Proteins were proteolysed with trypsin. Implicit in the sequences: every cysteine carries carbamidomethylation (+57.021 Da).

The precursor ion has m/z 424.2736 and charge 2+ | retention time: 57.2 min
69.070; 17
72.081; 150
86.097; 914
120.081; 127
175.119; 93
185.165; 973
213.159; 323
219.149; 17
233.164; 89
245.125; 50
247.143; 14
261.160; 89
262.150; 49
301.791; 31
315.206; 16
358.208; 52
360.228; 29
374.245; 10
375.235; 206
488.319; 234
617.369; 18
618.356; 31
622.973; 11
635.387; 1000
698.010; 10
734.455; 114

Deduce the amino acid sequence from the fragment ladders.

The precursor has m/z 424.2736 and charge 2+, which gives a neutral mass of 846.533 Da.

Reading the y ions from the C-terminus, with water plus a proton (19.018) as the start:
y1 175.119: +156.101 = R
y2 262.150: +87.031 = S
y3 375.235: +113.085 = L/I
y4 488.319: +113.084 = L/I
y5 635.387: +147.068 = F
y6 734.455: +99.068 = V
MH+ minus the last y ion: 113.08 = L/I

b ladder as read from the N-terminus, with a proton (1.007) as the base:
b2 213.159: +212.152 = possibly L/I + V (order not shown)
b3 360.228: +147.069 = F

Record: peptide IVFLLSR, matched; mass 846.533 Da, calculated. The mass differences alone cannot distinguish L from I.

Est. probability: 0.99
Fragment ions:
| m/z | ion |
|---|---|
| 635.387 | y5 |
| 185.165 | a2 |
| 86.097 | imm. L/I |
| 213.159 | b2 |
| 488.319 | y4 |
| 375.235 | y3 |
| 72.081 | imm. V |
| 120.081 | imm. F |
| 734.455 | y6 |
| 175.119 | y1 |
| 261.160 | internal FL |
| 233.164 | internal FL-CO |
| 358.208 | y3-NH3 |
| 245.125 | y2-NH3 |
| 262.150 | y2 |
| 618.356 | y5-NH3 |
| 360.228 | b3 |
| 219.149 | internal VF-CO |
| 247.143 | internal VF |
| 374.245 | internal FLL |